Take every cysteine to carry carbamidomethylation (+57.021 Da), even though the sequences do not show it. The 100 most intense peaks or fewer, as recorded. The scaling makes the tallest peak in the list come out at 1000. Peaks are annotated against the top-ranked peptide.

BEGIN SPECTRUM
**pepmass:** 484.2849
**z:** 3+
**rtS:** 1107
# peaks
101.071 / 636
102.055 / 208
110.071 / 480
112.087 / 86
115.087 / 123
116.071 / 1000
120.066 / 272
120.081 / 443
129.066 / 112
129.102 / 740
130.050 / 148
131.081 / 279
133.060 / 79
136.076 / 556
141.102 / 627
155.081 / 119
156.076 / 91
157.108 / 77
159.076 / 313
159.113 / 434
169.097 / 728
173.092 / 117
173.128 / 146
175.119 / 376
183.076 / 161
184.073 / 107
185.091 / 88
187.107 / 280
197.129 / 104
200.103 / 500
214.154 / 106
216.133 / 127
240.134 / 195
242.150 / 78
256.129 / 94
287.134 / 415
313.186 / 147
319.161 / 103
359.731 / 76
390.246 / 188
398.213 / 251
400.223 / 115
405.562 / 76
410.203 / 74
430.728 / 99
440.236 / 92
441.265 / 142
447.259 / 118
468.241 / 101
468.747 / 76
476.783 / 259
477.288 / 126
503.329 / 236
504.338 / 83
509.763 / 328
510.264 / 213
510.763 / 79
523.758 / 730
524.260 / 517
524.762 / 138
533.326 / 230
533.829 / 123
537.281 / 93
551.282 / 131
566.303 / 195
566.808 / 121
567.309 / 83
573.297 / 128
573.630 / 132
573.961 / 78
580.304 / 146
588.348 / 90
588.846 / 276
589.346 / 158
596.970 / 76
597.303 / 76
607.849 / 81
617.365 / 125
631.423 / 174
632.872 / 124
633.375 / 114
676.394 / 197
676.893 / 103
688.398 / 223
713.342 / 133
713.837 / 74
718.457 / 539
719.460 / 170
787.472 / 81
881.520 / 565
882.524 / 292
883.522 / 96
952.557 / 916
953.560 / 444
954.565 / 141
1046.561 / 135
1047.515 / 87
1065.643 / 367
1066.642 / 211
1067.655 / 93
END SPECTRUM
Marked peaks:
mz,ion
101.07,Q immonium
112.09,R-NH3 immonium
136.08,Y immonium
157.11,y1-H2O
159.11,a2
169.10,b2-H2O
175.12,y1
187.11,b2
240.13,b3-H2O
287.13,int(SAQ)
313.19,int(AQI)
359.73,y6++
390.25,y3
441.27,y7++
476.78,y8++
477.29,y8++ M+1
503.33,y4
533.33,y9++
533.83,y9++ M+1
566.30,b11-NH3++
566.81,b11-NH3++ M+1
567.31,b11-NH3++ M+2
588.35,y10-H2O++
588.85,y10-NH3++
589.35,y10-NH3++ M+1
631.42,y5
632.87,y11++
633.38,y11++ M+1
676.39,y12++
676.89,y12++ M+1
718.46,y6
719.46,y6 M+1
881.52,y7
882.52,y7 M+1
883.52,y7 M+2
952.56,y8
953.56,y8 M+1
954.57,y8 M+2
1065.64,y9
1066.64,y9 M+1
Suggested sequence: VSAQIAYSKISKR
Confidence in the match: confident, 99%
Theoretical neutral mass: 1449.8304 Da
Mass error: +1.7 ppm
From protein: Tartrate-resistant acid phosphatase type 5 (ACP5, P13686)
Position in protein: 117-129
Order taken from the database: A3-Q4, S11-K12

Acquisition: Origin (species): Homo sapiens. Recorded for this sample: strain: EBV-transformed B-lymphoblastoid cell line; material: cells; medium: RPMI with 10% fetal calf serum; extract: HLA-DQ bound peptides, anti-DQ affinity purification and acid elution; method: nano-LC C18, Q Exactive data-dependent acquisition, positive mode. These are HCD spectra.